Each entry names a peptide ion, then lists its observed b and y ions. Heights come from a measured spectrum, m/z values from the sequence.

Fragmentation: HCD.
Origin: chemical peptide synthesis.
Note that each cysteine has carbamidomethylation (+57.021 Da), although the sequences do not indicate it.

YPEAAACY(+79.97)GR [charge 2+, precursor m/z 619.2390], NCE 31
175.119 2 y1
232.140 3 y2
261.123 18 b2
353.623 3 y5 2+
389.141 2 y6 2+
390.166 14 b3
424.660 1 y7 2+
461.203 8 b4
475.170 6 y3
532.240 5 b5
537.707 100 y9 2+
603.277 1 b6
635.201 21 y4
706.238 48 y5
777.275 50 y6
848.312 62 y7
977.355 30 y8
1074.407 11 y9

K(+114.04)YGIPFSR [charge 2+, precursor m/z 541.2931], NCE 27
175.119 3 y1
262.151 2 y2
406.208 17 b2
409.219 3 y3
420.224 2 y7 2+
463.230 7 b3
506.272 100 y4
576.314 34 b4
619.356 6 y5
676.378 80 y6
820.435 1 b6
839.441 19 y7

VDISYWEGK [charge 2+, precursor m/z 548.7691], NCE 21
147.113 1 y1
204.134 10 y2
215.103 71 b2
328.187 22 b3
333.177 6 y3
415.219 11 b4
441.721 32 y7 2+
499.235 1 y8 2+
519.256 19 y4
578.282 3 b5
682.320 33 y5
764.361 1 b6
769.352 100 y6
882.436 88 y7
893.404 3 b7
997.463 43 y8

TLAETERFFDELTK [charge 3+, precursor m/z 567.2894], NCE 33
147.113 11 y1
215.139 20 b2
248.160 16 y2
286.176 2 b3
361.245 4 y3
490.287 10 y4
528.280 2 y8 2+
592.801 1 y9 2+
605.314 1 y5
643.325 10 y10 2+
670.312 2 b11 2+
707.846 14 y11 2+
743.365 100 y12 2+
799.907 8 y13 2+
899.451 1 y7
1210.574 1 b10
1339.616 3 b11

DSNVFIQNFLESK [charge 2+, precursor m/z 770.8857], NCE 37
147.113 11 y1
203.066 29 b2
234.145 44 y2
317.109 100 b3
363.187 26 y3
416.178 42 b4
476.271 35 y4
563.246 7 b5
623.340 26 y5
676.330 3 b6
737.383 29 y6
865.441 26 y7
978.525 33 y8
1125.594 38 y9
1224.662 4 y10

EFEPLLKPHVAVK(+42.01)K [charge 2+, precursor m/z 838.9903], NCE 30
147.113 14 y1
277.118 22 b2
317.218 54 y2
406.161 12 b3
416.287 13 y3
487.324 18 y4
586.392 4 y5
616.298 10 b5
631.351 5 b11 2+
636.414 100 y11 2+
700.935 8 y12 2+
723.451 8 y6
729.382 11 b6
765.938 4 b13 2+
774.469 4 y13 2+
820.504 83 y7
948.599 35 y8
1061.683 21 y9
1091.588 3 b9
1174.767 3 y10
1190.657 3 b10
1261.694 4 b11
1271.820 42 y11
1360.762 10 b12

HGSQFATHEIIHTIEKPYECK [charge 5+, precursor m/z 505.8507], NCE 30
147.113 42 y1
195.088 35 b2
279.127 8 b5 2+
307.143 50 y2
314.646 6 b6 2+
348.655 63 y5 2+
365.169 8 b7 2+
410.178 100 b4
433.699 12 b8 2+
436.186 10 y3
453.558 7 b12 3+
477.223 11 y7 2+
487.241 25 b13 3+
498.220 99 b9 2+
533.766 24 y8 2+
554.762 85 b10 2+
557.247 82 b5
567.950 11 b15 3+
584.289 50 y9 2+
599.249 35 y4
599.638 44 y14 3+
611.304 29 b11 2+
628.284 38 b6
633.321 40 y15 3+
657.000 8 y16 3+
696.302 86 y5
709.361 7 y11 2+
729.331 25 b7
824.397 24 y6
830.424 12 y13 2+
953.440 21 y7
1066.524 7 y8
1167.571 10 y9